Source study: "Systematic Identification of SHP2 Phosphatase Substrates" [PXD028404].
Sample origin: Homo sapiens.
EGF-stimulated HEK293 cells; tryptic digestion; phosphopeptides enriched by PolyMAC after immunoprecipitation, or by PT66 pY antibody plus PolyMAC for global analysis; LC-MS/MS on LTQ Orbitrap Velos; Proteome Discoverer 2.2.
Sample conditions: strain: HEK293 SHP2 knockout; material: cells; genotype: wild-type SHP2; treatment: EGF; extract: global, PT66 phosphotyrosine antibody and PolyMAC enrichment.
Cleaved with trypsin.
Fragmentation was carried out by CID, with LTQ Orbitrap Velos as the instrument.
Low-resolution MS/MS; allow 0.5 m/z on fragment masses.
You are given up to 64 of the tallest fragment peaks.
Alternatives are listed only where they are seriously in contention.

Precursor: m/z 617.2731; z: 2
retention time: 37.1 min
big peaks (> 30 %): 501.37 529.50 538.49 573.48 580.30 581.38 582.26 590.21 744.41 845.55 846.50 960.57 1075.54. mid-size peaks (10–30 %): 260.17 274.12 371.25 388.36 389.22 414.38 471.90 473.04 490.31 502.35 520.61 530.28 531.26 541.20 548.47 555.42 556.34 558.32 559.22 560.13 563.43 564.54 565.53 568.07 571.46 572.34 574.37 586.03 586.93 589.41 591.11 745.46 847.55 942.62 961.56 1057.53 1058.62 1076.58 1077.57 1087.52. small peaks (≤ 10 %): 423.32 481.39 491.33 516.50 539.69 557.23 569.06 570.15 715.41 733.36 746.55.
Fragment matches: [(744.41, "y5"), (538.49, "y8++"), (1075.54, "y8"), (501.37, "y4"), (845.55, "y6"), (960.57, "y7"), (745.46, "y5 isotope"), (1057.53, "y8-H2O"), (490.31, "b5"), (388.36, "y3"), (1076.58, "y8 isotope"), (961.56, "y7 isotope"), (371.25, "b4-H2O"), (389.22, "b4"), (274.12, "b3"), (260.17, "y2"), (1087.52, "b9"), (1058.62, "y8-H2O isotope"), (733.36, "b6"), (491.33, "b5 isotope"), (423.32, "y6++")]
Peptide: SADDTY[Phospho]LQLK
How sure: 99%
Modified residues: phosphorylation on Y6; Chemical formula: C50H81N12O22P; From protein: Pleckstrin homology domain-containing family A member 7 (PLEKHA7, Q6IQ23); Position in protein: 651-660; Species: Homo sapiens; Measured neutral mass: 1232.532 Da; Stretches of unproven order: S1-A2